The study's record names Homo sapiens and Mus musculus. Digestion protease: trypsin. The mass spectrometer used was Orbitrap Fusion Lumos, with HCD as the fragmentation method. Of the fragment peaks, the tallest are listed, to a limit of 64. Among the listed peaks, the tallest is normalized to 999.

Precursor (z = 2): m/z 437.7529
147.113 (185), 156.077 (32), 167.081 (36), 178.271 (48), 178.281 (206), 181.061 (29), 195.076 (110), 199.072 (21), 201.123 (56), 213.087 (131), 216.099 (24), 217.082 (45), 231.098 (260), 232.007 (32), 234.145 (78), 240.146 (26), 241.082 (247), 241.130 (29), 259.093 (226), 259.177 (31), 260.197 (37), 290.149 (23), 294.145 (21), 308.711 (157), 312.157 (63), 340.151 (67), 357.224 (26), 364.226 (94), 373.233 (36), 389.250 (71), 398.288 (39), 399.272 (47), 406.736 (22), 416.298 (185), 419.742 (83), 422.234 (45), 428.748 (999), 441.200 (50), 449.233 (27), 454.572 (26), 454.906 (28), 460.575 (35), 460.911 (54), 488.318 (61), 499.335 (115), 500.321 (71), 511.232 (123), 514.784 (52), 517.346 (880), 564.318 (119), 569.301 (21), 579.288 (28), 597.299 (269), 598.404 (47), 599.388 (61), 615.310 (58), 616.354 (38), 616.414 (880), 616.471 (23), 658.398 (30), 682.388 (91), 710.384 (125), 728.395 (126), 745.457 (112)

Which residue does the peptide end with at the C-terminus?
K, lysine.

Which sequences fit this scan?
EEVTRLK (0.99)

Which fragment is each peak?
147.113: y1, 260.197: y2, 416.298: y3, 517.346: y4, 259.177: y4^2+, 616.414: y5, 308.711: y5^2+, 745.457: y6, 373.233: y6^2+, 259.093: b2, 615.310: b5, 728.395: b6, 398.288: y3-H2O, 399.272: y3-NH3, 499.335: y4-H2O, 500.321: y4-NH3, 598.404: y5-H2O, 599.388: y5-NH3, 364.226: y6-H2O^2+, 241.082: b2-H2O, 340.151: b3-H2O, 441.200: b4-H2O, 597.299: b5-H2O, 710.384: b6-H2O, 231.098: a2, 428.748: parent-H2O^2+, 201.123: internal VT, 357.224: internal VTR

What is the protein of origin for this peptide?
Kinesin-like protein KIF1B (KIF1B, O60333, Homo sapiens), residues 374 to 380; number of other genes with the same peptide: 5.

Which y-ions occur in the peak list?
y1, y2, y3, y4, y5 and y6.